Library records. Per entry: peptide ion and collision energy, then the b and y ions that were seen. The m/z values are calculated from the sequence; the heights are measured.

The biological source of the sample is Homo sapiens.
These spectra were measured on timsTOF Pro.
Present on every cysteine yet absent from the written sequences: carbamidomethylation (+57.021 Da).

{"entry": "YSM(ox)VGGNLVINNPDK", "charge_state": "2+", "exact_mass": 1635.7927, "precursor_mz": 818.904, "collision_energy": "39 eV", "Mz": [359.193,398.138,497.206,587.278,700.362,799.431,838.376,912.515,1083.579,1140.601,1239.669,1278.615], "rel": [0.742,0.774,0.855,0.807,0.709,0.984,1.000,0.500,0.677,0.742,0.903,0.742], "annotation": ["y3","b3","b4","y5","y6","y7","b8","y8","y10","y11","y12","b12"]}

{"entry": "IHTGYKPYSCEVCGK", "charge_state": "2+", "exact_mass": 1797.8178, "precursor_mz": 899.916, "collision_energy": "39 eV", "Mz": [251.150,364.165,463.233,572.283,1099.455,1447.634], "rel": [1.000,0.518,0.670,0.365,0.318,0.271], "annotation": ["b2","y3","y4","b5","y9","y12"]}

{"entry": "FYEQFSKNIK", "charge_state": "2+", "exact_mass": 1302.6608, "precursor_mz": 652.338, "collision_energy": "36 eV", "Mz": [260.197,311.139,374.240,440.182,736.435,864.494,993.536,1044.479,1156.600], "rel": [0.448,0.854,1.000,0.517,0.190,0.569,0.793,0.103,0.595], "annotation": ["y2","b2","y3","b3","y6","y7","y8","b8","y9"]}

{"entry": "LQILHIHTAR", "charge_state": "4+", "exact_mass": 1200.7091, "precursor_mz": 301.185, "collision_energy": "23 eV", "Mz": [242.150,242.635,246.156,347.204,367.706,424.248,484.263,597.347], "rel": [0.214,0.070,0.304,0.446,0.159,0.206,1.000,0.377], "annotation": ["b2","y4^2","y2","y3","y6^2","y7^2","y4","y5"]}

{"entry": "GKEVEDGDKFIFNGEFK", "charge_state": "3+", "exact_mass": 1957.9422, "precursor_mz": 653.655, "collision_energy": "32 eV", "Mz": [294.181,315.166,358.167,414.235,423.224,480.245,543.277,565.306,594.288,609.804,622.819,651.330,658.304,708.843,741.357,773.365,822.899,830.353,854.441,887.420,906.926,958.448,1001.509,1105.516,1244.631], "rel": [0.703,0.543,0.507,0.406,0.348,0.283,0.239,0.442,0.500,0.261,0.652,0.427,0.290,0.159,1.000,0.529,0.348,0.261,0.500,0.420,0.275,0.435,0.290,0.275,0.072], "annotation": ["y2","b3","b7^2","b4","y3","y4","b5","y9^2","y5","b11^2","y10^2","y11^2","b6","y12^2","y6","y13^2","y14^2","b8","y7","y15^2","b16^2","b9","y8","b10","y10"]}

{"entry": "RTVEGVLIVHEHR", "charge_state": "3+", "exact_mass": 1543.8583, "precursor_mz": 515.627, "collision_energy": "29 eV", "Mz": [272.148,289.643,312.178,339.178,357.224,378.224,395.720,434.766,441.220,452.262,486.267,530.307,543.289,578.279,617.351,642.357,644.362,677.348,755.441,790.432,868.525,903.516,967.594,1188.648], "rel": [0.256,0.239,0.128,0.256,0.192,0.239,0.125,0.183,0.395,0.505,0.172,0.181,0.478,0.925,0.147,0.686,0.106,0.761,1.000,0.325,0.183,0.236,0.136,0.031], "annotation": ["b5^2","y4^2","y2","y5^2","b3","b7^2","y6^2","b8^2","y3","y7^2","b4","y9^2","b5","y4","b11^2","b6","y11^2","y5","b7","y6","b8","y7","b9","y10"]}

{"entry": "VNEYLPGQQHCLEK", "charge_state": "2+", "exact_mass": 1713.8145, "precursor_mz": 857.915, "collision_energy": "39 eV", "Mz": [343.161,389.239,506.225,549.270,619.309,686.329,716.361,942.446,999.468,1096.520,1209.604,1501.710], "rel": [0.500,0.104,0.646,1.000,0.542,0.677,0.802,0.281,0.740,0.677,0.104,0.438], "annotation": ["b3","y3","b4","y4","b5","y5","b6","y7","y8","y9","y10","y12"]}

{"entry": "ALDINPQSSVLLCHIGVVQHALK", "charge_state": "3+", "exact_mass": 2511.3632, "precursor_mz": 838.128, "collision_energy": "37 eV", "Mz": [300.155,331.234,413.239,468.293,527.282,551.330,596.352,624.335,631.345,695.420,744.429,837.480,839.426,851.510,880.996,945.025,964.594,993.551,1050.573,1107.115,1164.628,1261.683,1487.852], "rel": [0.431,0.292,0.313,0.328,1.000,0.344,0.051,0.313,0.267,0.169,0.379,0.359,0.359,0.236,0.292,0.113,0.062,0.559,0.405,0.456,0.056,0.272,0.179], "annotation": ["b3","y3","b4","y4","b5","y10^2","y5","b6","y11^2","y6","y13^2","y15^2","b8","y8","y16^2","y17^2","y9","y18^2","y19^2","y20^2","y21^2","y11","y13"]}

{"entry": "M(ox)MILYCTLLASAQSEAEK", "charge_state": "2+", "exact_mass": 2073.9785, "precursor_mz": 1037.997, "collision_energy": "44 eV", "Mz": [279.083,347.193,392.167,505.251,563.267,668.315,691.326,762.363,828.345,849.395,920.432,929.393,1033.516,1042.477,1146.600,1155.561,1226.598,1247.648,1407.678,1570.742], "rel": [0.654,0.677,1.000,0.838,0.916,0.861,0.308,0.438,0.469,0.654,0.485,0.092,0.831,0.300,0.362,0.454,0.323,0.285,0.315,0.238], "annotation": ["b2","y3","b3","b4","y5","b5","y6","y7","b6","y8","y9","b7","y10","b8","y11","b9","b10","y12","y13","y14"]}